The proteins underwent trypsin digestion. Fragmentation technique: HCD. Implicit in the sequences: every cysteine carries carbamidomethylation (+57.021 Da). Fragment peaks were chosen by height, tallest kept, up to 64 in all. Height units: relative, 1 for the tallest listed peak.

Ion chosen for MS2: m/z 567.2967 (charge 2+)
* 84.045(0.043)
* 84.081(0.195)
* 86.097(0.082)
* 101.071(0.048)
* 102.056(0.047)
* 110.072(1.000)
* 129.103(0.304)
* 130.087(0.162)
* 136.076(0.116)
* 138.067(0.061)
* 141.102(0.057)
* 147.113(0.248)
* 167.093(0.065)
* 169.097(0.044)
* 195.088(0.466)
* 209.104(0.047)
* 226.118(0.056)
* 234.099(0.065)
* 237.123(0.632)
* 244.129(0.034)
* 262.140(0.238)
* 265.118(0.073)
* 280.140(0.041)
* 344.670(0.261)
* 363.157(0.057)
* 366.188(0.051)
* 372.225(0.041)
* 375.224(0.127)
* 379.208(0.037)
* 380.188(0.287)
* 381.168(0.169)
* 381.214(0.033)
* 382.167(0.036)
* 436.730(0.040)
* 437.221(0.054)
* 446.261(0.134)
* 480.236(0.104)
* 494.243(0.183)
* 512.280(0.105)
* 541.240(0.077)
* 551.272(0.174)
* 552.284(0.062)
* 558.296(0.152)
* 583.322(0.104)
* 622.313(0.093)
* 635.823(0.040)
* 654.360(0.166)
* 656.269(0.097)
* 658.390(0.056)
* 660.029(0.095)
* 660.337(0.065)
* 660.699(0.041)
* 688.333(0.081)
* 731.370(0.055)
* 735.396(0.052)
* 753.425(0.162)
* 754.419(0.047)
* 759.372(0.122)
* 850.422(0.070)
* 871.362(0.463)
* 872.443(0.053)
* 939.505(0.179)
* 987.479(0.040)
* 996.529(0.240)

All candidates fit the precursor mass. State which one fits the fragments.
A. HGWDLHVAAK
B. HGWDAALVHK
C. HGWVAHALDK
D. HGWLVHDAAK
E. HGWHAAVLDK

Answer: C (HGWVAHALDK). Matched ions (b and y): 8 for A, 9 for B, 20 for C, 8 for D and 14 for E.

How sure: confident
Peak labels: 147.113 y1 | 262.140 y2 | 375.224 y3 | 446.261 y4 | 583.322 y5 | 654.360 y6 | 753.425 y7 | 939.505 y8 | 996.529 y9 | 195.088 b2 | 381.168 b3 | 480.236 b4 | 551.272 b5 | 688.333 b6 | 344.670 b6 2+ | 759.372 b7 | 380.188 b7 2+ | 436.730 b8 2+ | 987.479 b9 | 494.243 b9 2+ | 129.103 y1-H2O | 130.087 y1-NH3 | 244.129 y2-H2O | 363.157 b3-H2O | 167.093 a2 | 660.337 a6 | 731.370 a7 | 558.296 precursor-H2O 2+ | 209.104 int AH | 280.140 int AHA | 379.208 int VAHA | 84.081 Imm-K-NH3 | 86.097 Imm-L/I | 110.072 Imm-H